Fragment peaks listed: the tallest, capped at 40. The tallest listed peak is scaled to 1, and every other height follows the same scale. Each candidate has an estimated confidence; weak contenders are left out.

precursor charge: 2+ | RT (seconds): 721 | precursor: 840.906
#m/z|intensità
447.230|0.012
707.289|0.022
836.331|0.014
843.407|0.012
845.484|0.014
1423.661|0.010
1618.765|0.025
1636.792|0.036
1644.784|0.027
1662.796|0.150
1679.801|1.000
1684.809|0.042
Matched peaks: y5+ 447.230 | b6+ 707.289 | b7+ 836.331 | y9+ 845.484 | y14+ 1423.661
Sequences that fit:
* EKPQEAEVISVGTGGR and an aluminium ion in place of three protons (+23.958 Da), position not fixed by the fragments (prob. 0.40)
Observed mass: 1679.797 Da

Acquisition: The sample was taken from Akkermansia muciniphila ATCC BAA-835. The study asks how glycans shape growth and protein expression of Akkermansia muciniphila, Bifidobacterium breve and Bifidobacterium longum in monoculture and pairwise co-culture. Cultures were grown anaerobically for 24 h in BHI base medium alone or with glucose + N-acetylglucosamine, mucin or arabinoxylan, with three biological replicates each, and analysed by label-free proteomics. Sample details: strain: ATCC BAA-835; treatment: monoculture; medium: BHI base medium; material: cell pellet; time: 24 h. Proteins were subjected to digestion with trypsin. These spectra were measured on timsTOF Pro.